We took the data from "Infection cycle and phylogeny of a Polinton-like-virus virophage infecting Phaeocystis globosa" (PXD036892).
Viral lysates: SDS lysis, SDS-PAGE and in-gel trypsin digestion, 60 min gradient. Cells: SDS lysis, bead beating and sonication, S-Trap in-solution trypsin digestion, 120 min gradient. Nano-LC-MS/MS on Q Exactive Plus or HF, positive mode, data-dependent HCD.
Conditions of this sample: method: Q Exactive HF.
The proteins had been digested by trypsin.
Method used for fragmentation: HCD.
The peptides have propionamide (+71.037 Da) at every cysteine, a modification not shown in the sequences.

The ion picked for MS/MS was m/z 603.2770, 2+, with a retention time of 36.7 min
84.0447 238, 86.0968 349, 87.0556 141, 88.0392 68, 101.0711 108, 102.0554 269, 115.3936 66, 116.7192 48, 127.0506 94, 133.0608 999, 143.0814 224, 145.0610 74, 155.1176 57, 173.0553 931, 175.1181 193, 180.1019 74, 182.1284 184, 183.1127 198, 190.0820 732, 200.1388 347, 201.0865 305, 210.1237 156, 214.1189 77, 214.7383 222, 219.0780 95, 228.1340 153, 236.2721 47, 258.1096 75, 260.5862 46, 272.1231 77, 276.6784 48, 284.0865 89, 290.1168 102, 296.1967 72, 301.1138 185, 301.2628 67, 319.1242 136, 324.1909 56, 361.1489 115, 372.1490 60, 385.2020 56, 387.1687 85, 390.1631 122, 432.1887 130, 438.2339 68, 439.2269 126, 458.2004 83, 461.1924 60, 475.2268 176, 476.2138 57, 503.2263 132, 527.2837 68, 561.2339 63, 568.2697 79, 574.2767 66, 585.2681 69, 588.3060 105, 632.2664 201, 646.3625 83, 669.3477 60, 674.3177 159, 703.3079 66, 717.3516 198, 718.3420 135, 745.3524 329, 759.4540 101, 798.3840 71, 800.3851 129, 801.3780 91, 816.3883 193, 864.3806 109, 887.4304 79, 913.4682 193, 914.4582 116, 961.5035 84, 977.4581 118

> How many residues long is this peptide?
Number of residues: 13.

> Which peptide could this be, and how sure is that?
AAAM(+15.99)AAELAADGQ 99%

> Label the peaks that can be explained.
319.12 = y(3) | 390.16 = y(4) | 461.19 = y(5) | 574.28 = y(6) | 143.08 = b(2) | 214.12 = b(3) | 361.15 = b(4) | 432.19 = b(5) | 503.23 = b(6) | 632.27 = b(7) | 745.35 = b(8) | 816.39 = b(9) | 887.43 = b(10) | 301.11 = y(3)-H2O | 372.15 = y(4)-H2O | 439.23 = b(6)-CH4SO | 568.27 = b(7)-CH4SO | 798.38 = b(9)-H2O | 258.11 = int. AAD | 272.12 = int. AAE | 290.12 = int. AAM(+15.99) | 84.04 = immonium E-H2O | 86.10 = immonium L/I | 88.04 = immonium D | 101.07 = immonium Q | 102.06 = immonium E

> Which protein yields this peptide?
ATP synthase subunit beta (PANT1444_LOCUS20575, A0A7S0I4T9, Phaeocystis antarctica), residues 487 to 499.

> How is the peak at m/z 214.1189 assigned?
The peak at m/z 214.1189 is the ion b(3), which here means the first 3 residues (AAA), charge 1+.